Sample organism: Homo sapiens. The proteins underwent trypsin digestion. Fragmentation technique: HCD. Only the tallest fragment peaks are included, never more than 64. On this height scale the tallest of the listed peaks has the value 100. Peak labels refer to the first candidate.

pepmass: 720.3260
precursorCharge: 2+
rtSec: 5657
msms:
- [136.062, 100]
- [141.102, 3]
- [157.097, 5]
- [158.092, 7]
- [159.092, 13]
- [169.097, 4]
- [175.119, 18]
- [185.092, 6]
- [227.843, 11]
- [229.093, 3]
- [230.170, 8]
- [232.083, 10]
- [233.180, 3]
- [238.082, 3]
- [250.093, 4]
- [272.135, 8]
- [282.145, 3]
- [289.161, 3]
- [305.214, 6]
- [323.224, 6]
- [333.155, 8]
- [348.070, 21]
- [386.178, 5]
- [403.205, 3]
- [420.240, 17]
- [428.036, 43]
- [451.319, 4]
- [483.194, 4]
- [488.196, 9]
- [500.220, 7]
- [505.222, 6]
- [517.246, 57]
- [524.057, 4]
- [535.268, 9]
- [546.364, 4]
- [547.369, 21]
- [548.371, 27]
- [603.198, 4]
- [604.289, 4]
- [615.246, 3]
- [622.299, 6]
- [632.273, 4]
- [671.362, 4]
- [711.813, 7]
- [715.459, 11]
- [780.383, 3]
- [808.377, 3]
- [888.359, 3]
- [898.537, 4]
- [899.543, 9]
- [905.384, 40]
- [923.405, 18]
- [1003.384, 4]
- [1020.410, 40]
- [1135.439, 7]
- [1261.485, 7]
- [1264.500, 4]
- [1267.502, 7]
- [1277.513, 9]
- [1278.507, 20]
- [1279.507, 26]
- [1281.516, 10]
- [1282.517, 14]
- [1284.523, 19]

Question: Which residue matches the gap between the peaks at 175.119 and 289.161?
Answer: Delta = 114.042; match: asparagine (N) (residue mass 114.043).

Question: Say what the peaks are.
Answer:
* 175.119 = y1 +R
* 289.161 = y2 +N
* 403.205 = y3 +N
* 517.246 = y4 +N
* 632.273 = y5 +D
* 905.384 = y7 +SW
* 1020.410 = y8 +D
* 420.240 = b1 +[TMTpro]-N[Deamidated]
* 535.268 = b2 +D
* 622.299 = b3 +S
* 808.377 = b4 +W
* 923.405 = b5 +D
* 158.092 = y1-NH3
* 272.135 = y2-NH3
* 386.178 = y3-NH3
* 500.220 = y4-NH3
* 615.246 = y5-NH3
* 888.359 = y7-NH3
* 1003.384 = y8-NH3
* 604.289 = b3-H2O
* 780.383 = a4
* 711.813 = p-NH3++
* 159.092 = W immonium
* 305.214 = cleaved tag

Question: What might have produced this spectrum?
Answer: [TMTpro]-N[Deamidated]DSWDNNNR, near certain

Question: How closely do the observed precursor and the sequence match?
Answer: The calculated value is m/z 720.3272, and the resulting error is -1.6 ppm.